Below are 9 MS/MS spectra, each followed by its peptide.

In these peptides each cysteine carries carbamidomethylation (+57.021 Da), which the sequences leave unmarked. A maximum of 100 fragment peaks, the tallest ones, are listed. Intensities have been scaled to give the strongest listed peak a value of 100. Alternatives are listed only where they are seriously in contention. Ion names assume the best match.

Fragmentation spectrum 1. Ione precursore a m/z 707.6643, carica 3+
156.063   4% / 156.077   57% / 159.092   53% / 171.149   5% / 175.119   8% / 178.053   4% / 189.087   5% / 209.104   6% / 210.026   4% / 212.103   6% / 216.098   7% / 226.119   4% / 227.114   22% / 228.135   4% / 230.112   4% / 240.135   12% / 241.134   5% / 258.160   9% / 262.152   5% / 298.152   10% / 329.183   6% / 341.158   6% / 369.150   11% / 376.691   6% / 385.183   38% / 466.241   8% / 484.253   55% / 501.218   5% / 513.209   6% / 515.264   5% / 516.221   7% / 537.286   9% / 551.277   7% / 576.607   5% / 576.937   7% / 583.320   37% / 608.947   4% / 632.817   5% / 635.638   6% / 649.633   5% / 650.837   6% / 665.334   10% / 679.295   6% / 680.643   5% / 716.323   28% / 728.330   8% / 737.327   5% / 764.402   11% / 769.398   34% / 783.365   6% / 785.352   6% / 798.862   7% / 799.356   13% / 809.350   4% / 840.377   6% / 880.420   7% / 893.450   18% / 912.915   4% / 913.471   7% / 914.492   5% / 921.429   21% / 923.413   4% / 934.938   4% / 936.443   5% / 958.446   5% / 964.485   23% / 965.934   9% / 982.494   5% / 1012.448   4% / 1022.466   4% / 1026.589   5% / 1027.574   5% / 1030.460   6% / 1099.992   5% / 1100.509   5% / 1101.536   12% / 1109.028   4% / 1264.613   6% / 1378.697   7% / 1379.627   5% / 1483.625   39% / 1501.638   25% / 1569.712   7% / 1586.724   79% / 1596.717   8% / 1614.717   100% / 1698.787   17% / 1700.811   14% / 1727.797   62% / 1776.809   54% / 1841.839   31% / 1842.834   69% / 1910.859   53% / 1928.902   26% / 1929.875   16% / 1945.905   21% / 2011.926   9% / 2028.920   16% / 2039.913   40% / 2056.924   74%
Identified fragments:
  1842.83 b16-NH3+
  1776.81 y15+
  159.09 imm. W
  1841.84 b16-H2O+
  964.49 y9+
  921.43 b16-H2O++
  893.45 y8+
  1929.88 b17-NH3+
  1101.54 y10+
  764.40 y7+
  665.33 y6+
  537.29 y5+
  175.12 y1+
  466.24 y4+
  551.28 y10++
  1264.61 y11+
  840.38 y14++
  783.37 y13++
  513.21 internal PNWD
  635.64 y16+++
  679.30 b11++
  1379.63 y12+
  189.09 a2+
  632.82 y11++
  262.15 y2+
Proposed peptide: SEKPNWDYHAEVQAFGSR
Probability: 99%
PTMs: none
Elemental formula: C94H133N27O30
Mass error: -0.0 ppm
Intensity explained: 26%
Species: Mus musculus

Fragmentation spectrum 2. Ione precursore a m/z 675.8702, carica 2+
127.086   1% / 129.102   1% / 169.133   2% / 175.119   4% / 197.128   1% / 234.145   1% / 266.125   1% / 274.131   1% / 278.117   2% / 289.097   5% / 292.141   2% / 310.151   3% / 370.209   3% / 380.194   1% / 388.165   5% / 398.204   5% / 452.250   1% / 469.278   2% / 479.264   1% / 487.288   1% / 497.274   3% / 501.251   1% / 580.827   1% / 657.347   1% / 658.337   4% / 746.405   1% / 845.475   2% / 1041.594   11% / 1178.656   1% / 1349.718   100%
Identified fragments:
  1041.59 y11+
  658.34 y7-NH3+
  310.15 b3+
  469.28 y5-H2O+
  292.14 b3-H2O+
  845.48 y9+
  1178.66 y12+
  580.83 y12-H2O++
  234.15 y2+
  746.41 y8+
  487.29 y5+
  129.10 y1-H2O+
Proposed peptide: ATHPVVASTGPVSK
Probability: 90%
PTMs: none
Elemental formula: C59H99N17O19
Mass error: -3.3 ppm
Intensity explained: 18%
Species: Mus musculus

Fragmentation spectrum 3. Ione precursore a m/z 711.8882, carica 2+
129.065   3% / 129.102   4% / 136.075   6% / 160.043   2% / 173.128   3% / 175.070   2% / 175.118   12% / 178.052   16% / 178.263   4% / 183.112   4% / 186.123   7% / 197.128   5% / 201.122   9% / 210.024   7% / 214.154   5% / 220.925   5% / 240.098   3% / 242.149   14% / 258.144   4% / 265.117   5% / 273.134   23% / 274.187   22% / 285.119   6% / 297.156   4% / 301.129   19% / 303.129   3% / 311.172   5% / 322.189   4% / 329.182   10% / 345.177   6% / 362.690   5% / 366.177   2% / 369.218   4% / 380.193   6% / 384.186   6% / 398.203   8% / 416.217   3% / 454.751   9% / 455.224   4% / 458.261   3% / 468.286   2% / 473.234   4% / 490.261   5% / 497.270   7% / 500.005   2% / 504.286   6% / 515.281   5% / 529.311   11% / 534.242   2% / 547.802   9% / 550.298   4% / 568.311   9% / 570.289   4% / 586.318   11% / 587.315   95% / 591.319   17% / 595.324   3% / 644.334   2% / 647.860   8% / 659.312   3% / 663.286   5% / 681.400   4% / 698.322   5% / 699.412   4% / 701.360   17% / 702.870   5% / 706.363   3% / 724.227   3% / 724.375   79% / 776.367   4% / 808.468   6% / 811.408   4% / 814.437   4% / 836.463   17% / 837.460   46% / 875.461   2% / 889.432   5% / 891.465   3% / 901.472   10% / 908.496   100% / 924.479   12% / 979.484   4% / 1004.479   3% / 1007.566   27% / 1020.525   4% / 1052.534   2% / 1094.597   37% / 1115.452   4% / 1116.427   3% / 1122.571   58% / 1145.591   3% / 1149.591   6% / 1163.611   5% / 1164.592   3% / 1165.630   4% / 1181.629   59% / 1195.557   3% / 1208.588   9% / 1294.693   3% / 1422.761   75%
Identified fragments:
  908.50 y8+
  587.32 y5+
  724.38 y6+
  1181.63 y11+
  837.46 y7+
  1094.60 y10+
  1007.57 y9+
  274.19 y2+
  836.46 b9+
  591.32 y11++
  242.15 b3+
  175.12 y1+
  586.32 b7+
  329.18 b4+
  568.31 b7-H2O+
  547.80 y10++
  201.12 internal IS
  454.75 y8++
  647.86 y12++
  398.20 b5-H2O+
  497.27 b6-H2O+
  504.29 y9++
  1149.59 b12+
  345.18 internal SSVA
  808.47 a9+
  1163.61 y11-H2O+
  515.28 b6+
  214.15 a3+
  311.17 b4-H2O+
  490.26 y4+
  681.40 b8-H2O+
  570.29 y5-NH3+
  183.11 internal IS-H2O
  473.23 y4-NH3+
  258.14 internal SVA
  322.19 internal ALH
  458.26 b10-H2O++
  891.47 y8-NH3+
  416.22 b5+
  129.07 b2+
  706.36 y6-H2O+
  1164.59 y11-NH3+
  173.13 internal IS-CO
  175.07 internal SS
Proposed peptide: GAISSVALHPSEVR
Probability: 99%
PTMs: none
Elemental formula: C61H103N19O20
Mass error: -0.6 ppm
Intensity explained: 62%
Species: Mus musculus

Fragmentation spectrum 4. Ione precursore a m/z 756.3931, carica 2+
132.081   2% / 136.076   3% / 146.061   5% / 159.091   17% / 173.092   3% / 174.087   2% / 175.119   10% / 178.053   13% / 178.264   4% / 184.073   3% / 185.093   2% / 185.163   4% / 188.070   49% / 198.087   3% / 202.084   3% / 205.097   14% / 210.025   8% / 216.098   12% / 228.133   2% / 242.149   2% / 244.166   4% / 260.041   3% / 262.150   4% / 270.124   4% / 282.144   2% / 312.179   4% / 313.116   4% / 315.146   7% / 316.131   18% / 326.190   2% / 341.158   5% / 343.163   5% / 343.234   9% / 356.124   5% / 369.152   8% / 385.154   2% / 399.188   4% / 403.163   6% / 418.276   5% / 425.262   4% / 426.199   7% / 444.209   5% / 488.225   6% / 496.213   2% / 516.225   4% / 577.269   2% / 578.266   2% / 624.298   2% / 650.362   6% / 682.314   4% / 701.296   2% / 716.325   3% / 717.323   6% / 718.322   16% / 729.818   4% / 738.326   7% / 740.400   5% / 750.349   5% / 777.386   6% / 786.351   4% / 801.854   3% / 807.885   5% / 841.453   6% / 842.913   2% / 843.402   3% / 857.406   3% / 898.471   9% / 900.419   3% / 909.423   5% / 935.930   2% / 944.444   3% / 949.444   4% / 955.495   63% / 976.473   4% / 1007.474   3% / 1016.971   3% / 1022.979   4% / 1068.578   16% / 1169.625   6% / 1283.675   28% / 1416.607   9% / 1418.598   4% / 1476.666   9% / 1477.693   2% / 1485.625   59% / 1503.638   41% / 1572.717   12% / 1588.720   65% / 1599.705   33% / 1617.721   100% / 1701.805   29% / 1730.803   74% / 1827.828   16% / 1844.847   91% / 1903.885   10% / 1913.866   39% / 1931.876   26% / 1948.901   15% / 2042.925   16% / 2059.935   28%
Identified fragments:
  955.50 y9+
  1283.68 y12+
  1068.58 y10+
  175.12 y1+
  898.47 y8+
  426.20 b4-H2O+
  841.45 y7+
  1169.63 y11+
  444.21 b4+
  343.16 b3+
  740.40 y6+
  312.18 y2+
  425.26 y3+
Proposed peptide: LDNTLGGTSEVIHR
Probability: 90%
PTMs: none
Elemental formula: C63H106N20O23
Mass error: -1.5 ppm
Intensity explained: 14%
Species: Mus musculus

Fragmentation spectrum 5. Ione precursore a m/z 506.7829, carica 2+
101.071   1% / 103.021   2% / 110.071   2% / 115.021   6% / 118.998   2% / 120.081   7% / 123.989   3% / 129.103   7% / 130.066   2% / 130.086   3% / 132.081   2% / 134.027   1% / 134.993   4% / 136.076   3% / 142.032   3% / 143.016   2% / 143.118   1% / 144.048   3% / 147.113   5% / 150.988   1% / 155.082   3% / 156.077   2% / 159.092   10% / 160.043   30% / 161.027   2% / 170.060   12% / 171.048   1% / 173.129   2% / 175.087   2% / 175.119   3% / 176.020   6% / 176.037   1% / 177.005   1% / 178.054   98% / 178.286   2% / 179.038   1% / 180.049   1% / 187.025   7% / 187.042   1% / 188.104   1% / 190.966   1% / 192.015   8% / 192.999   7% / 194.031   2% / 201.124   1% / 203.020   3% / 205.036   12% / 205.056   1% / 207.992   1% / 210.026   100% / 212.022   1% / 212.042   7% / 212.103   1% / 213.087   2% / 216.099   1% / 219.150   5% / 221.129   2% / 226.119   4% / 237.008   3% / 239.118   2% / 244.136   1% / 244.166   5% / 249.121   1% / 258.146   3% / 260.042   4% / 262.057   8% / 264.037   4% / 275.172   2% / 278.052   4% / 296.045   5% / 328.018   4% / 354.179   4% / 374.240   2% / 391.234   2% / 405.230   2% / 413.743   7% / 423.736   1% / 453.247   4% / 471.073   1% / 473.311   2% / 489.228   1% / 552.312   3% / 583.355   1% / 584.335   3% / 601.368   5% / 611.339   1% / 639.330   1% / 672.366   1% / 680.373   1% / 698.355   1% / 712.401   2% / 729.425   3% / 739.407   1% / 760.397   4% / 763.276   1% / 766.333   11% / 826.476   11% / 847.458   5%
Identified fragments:
  826.48 y7+
  159.09 imm. W
  129.10 y1-H2O+
  413.74 y7++
  147.11 y1+
  601.37 y5+
  729.43 y6+
  130.09 y1-NH3+
  258.15 y2-NH3+
  584.34 y5-NH3+
  275.17 y2+
  374.24 y3+
  712.40 y6-NH3+
  405.23 y7-NH3++
  473.31 y4+
  101.07 imm. Q
  639.33 b5+
Proposed peptide: WPQQVVQK
Probability: 90%
PTMs: none
Elemental formula: C47H73N13O12
Mass error: +1.1 ppm
Intensity explained: 13%
Species: Mus musculus

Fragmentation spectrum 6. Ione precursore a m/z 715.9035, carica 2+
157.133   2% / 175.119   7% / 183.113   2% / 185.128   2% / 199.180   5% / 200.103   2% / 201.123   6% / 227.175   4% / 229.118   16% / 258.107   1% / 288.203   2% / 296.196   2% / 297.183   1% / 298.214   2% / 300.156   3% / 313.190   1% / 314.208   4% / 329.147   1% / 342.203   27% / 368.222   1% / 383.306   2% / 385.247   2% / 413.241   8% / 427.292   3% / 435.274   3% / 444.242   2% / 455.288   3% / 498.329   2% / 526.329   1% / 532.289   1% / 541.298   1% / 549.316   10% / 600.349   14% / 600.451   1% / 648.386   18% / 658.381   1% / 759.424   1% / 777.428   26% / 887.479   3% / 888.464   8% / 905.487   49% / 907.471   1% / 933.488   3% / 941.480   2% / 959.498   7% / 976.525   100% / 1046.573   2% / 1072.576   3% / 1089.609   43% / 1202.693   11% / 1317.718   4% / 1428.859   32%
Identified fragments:
  976.53 y8+
  905.49 y7+
  1089.61 y9+
  342.20 b3+
  777.43 y6+
  648.39 y5+
  229.12 b2+
  1202.69 y10+
  549.32 y4+
  413.24 internal DILA
  888.46 y7-NH3+
  175.12 y1+
  959.50 y8-NH3+
  201.12 a2+
  199.18 internal IL-CO
  227.18 internal IL
  1317.72 y11+
  314.21 a3+
  435.27 y3+
  887.48 y7-H2O+
  427.29 a4+
  455.29 b4+
  1072.58 y9-NH3+
  185.13 internal LA
  288.20 y2+
  200.10 internal AQ
  444.24 y7-H2O++
  157.13 internal LA-CO
  298.21 internal ILA
  498.33 a5+
  532.29 y4-NH3+
  759.42 y6-H2O+
  329.15 internal AQE
  526.33 b5+
  313.19 internal LAQ
  258.11 internal QE
Proposed peptide: LDILAQEVNFLR
Probability: 99%
PTMs: none
Elemental formula: C65H107N17O19
Mass error: -0.3 ppm
Intensity explained: 85%
Species: Mus musculus

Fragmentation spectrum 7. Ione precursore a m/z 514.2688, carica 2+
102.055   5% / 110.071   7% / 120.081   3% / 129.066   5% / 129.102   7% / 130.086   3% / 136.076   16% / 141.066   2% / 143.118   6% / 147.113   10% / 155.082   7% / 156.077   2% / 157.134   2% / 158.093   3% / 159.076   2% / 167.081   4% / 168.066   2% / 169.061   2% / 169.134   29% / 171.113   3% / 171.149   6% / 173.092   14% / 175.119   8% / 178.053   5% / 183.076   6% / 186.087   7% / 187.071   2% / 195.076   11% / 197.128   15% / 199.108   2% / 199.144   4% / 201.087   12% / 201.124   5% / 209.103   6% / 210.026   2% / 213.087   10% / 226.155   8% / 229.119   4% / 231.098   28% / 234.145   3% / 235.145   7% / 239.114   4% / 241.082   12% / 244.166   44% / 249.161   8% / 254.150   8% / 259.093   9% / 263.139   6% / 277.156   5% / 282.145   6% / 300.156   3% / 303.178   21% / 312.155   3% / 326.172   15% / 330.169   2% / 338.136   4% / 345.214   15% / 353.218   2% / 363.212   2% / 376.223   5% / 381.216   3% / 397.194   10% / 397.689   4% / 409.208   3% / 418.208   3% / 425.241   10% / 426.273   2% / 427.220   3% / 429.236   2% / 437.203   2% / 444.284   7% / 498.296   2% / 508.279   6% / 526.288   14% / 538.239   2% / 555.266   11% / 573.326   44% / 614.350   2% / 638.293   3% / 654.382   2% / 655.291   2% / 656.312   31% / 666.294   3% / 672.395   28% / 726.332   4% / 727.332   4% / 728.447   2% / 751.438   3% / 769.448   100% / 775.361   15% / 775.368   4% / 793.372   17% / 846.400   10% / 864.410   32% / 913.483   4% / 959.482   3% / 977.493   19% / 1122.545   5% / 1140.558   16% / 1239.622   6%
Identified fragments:
  769.45 y7+
  244.17 y2+
  573.33 y5+
  231.10 a2+
  672.40 y6+
  345.21 y3+
  326.17 internal EPV
  526.29 internal PVEVT
  241.08 b2-H2O+
  147.11 y1+
  425.24 internal PVEV
  259.09 b2+
  226.16 y2-H2O+
  444.28 y4+
  129.10 y1-H2O+
  376.22 y7-H2O++
  102.06 a1+
  338.14 b3-H2O+
  427.22 internal EVTP
  312.16 internal EVT-H2O
  130.09 y1-NH3+
  751.44 y7-H2O+
  654.38 y6-H2O+
  437.20 b4-H2O+
  330.17 internal EVT
  426.27 y4-H2O+
  429.24 internal VEVT
Proposed peptide: EEPVEVTPK
Probability: 99%
PTMs: none
Elemental formula: C45H74N10O17
Mass error: -0.3 ppm
Intensity explained: 43%
Species: Mus musculus

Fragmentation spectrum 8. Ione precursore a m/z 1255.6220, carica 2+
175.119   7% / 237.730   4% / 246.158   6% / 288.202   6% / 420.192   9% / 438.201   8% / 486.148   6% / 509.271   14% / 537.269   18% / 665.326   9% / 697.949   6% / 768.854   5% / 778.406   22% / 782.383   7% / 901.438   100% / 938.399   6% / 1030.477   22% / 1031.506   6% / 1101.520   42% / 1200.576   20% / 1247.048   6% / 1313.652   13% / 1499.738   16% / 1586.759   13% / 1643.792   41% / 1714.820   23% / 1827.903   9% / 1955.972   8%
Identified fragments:
  901.44 y9+
  1101.52 y11+
  1643.79 y17+
  1714.82 y18+
  778.41 b8-H2O+
  1030.48 y10+
  1200.58 y12+
  537.27 b6-H2O+
  1499.74 y15+
  1313.65 y13+
  1586.76 y16+
  665.33 b7-H2O+
  1827.90 y19+
  1955.97 y20+
  438.20 b5-H2O+
  175.12 y1+
  246.16 y2+
Proposed peptide: EPATGVQLAGSGELVAEPGPSSTEAR
Probability: 99%
PTMs: none
Elemental formula: C105H172N30O41
Mass error: -0.1 ppm
Intensity explained: 83%
Species: Mus musculus

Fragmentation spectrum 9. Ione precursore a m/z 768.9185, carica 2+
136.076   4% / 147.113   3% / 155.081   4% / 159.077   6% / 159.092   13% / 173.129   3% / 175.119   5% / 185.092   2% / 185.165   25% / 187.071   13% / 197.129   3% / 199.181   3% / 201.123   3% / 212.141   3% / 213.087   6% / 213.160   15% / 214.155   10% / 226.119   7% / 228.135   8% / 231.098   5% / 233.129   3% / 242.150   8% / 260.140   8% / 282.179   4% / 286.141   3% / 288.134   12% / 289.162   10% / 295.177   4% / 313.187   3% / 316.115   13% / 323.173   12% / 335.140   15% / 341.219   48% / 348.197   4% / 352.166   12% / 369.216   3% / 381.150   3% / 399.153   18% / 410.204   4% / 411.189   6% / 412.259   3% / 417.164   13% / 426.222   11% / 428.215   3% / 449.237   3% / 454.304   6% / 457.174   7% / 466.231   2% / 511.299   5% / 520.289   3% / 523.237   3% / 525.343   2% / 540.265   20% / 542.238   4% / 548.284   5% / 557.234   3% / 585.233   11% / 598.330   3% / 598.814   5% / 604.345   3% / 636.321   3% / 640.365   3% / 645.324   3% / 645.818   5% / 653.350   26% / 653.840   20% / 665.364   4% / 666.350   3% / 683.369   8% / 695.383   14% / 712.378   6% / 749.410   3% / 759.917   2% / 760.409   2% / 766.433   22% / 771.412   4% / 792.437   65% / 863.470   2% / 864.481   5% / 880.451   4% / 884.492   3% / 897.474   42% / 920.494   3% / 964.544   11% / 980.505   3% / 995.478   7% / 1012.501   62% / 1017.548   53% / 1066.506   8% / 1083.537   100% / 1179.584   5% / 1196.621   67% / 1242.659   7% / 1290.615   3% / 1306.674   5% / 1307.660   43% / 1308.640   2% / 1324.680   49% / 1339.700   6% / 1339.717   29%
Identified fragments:
  1083.54 y9+
  1196.62 y10+
  1012.50 y8+
  1324.68 y11+
  341.22 b3+
  1307.66 y11-NH3+
  897.47 y7+
  653.35 y5+
  185.17 a2+
  766.43 y6+
  653.84 y11-H2O++
  540.27 y4+
  213.16 b2+
  187.07 internal AD
  426.22 y3+
  289.16 y2+
  214.16 internal QL-CO
  228.14 internal VQ
  242.15 internal QL
  1066.51 y9-NH3+
  995.48 y8-NH3+
  159.08 internal AD-CO
  454.30 b4+
  712.38 y12++
  598.81 y10++
  175.12 y1+
  1306.67 y11-H2O+
  880.45 y7-NH3+
  771.41 b7+
  640.37 b6+
  313.19 internal QLA
  428.22 internal QLAD
  449.24 y7++
  523.24 y4-NH3+
  636.32 y5-NH3+
  884.49 b8+
  749.41 y6-NH3+
  412.26 internal VQLA
  525.34 b5+
  760.41 precursor-NH3++
  759.92 precursor-H2O++
Proposed peptide: LVQLADMLLNHNR
Probability: 99%
PTMs: none
Elemental formula: C66H113N21O19S
Mass error: -1.2 ppm
Intensity explained: 59%
Species: Mus musculus

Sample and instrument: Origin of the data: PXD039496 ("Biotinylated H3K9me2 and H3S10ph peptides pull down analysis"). The sample was sourced from Mus musculus. The digesting enzyme was trypsin. These spectra were measured on Orbitrap Fusion Lumos. Charge deconvolution was applied to those fragments whose charge was readable.